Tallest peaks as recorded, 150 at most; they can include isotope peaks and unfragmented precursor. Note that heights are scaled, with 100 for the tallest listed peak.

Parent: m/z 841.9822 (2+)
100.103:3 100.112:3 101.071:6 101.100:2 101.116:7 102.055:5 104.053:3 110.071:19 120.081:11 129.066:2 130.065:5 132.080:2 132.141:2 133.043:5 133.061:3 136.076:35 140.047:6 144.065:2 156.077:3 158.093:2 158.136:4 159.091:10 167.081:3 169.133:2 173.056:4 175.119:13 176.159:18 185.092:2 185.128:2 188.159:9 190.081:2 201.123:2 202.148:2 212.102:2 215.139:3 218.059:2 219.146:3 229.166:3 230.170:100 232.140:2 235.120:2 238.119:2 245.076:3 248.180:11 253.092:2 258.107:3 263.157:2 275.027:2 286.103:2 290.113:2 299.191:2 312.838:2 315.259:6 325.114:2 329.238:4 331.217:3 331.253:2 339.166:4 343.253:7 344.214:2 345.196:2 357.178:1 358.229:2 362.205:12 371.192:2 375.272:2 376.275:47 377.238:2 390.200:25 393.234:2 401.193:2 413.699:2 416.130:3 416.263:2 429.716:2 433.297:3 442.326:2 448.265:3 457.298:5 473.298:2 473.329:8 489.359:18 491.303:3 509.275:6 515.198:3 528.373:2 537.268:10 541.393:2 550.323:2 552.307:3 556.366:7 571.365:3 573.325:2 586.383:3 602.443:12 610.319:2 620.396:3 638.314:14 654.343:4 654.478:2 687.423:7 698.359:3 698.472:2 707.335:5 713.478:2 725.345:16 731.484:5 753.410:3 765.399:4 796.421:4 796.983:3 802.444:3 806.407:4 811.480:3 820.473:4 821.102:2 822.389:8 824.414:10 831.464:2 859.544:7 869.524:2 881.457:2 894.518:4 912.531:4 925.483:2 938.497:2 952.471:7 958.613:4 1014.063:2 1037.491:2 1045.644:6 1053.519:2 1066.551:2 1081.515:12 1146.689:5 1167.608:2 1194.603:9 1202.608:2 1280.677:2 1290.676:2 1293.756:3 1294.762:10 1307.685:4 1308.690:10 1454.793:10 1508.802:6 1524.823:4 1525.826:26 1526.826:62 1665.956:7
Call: (+229.16)-C(+57.02)FTSVQELLK(+229.16)
Assignment confidence: 99%
Modified residues: a TMT 6/10/11-plex tag on the N-terminus, carbamidomethylation on C1 and a TMT 6/10/11-plex tag on K10 | Molecular formula: C70[13C]8H129N15[15N]2O21S | Share of listed intensity explained: 42% | Cleavages seen: 9 of 9 | Protein's organism: Nematostella vectensis | Measured neutral mass: 1681.950 Da | Residues the ladder does not order: none
Explained peaks: whole tag = 230.170; y1 = 376.275; b1 = 390.200; y2 = 489.359; b4 = 725.345; b3 = 638.314; b7 = 1081.515; a1 = 362.205; y3 = 602.443; F immonium = 120.081; b5 = 824.414; b2 = 537.268; b8 = 1194.603; y5 = 859.544; b6 = 952.471; y7 = 1045.644; Q immonium = 101.071; a2 = 509.275; E immonium = 102.055; y4 = 731.484; y8 = 1146.689; C(cam) immonium = 133.043; b4-H2O = 707.335; b5-H2O = 806.407; a5 = 796.421; b9 = 1307.685; y6 = 958.613; internal VQE-H2O = 339.166; y9 = 1293.756; a7 = 1053.519; a3 = 610.319; internal QEL = 371.192; y4-H2O = 713.478; internal VQE = 357.178

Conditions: This sample is of Nematostella vectensis origin. Conditions of this sample: material: decellularized mesoglea (extracellular matrix). The digest was prepared with trypsin. The instrument was Q Exactive.